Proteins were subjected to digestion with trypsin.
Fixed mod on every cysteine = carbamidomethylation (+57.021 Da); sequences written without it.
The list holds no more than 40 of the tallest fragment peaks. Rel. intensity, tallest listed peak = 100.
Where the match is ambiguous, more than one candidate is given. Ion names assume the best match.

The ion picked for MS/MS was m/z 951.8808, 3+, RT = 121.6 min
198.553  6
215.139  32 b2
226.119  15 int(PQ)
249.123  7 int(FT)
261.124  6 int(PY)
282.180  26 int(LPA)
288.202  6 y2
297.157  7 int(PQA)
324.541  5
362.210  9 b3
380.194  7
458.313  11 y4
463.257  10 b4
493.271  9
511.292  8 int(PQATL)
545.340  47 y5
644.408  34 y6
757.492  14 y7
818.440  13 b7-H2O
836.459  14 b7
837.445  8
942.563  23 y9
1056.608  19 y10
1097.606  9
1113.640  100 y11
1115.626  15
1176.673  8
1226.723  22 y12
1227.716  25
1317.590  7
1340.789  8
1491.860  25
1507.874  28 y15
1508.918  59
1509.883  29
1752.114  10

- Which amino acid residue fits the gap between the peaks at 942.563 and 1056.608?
  Taking the difference yields 114.045, in agreement with asparagine (N), residue mass 114.043.

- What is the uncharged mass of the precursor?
  2852.621 Da [(m/z − 1.00728) × 3].

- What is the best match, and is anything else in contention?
  * TLFTPYLPQATLPALLGNGQLVSGILR | firm

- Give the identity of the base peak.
  Identity of m/z 1113.640: y11 - the last 11 residues (GNGQLVSGILR), charge 1+.

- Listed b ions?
  b2, b3, b4 and b7.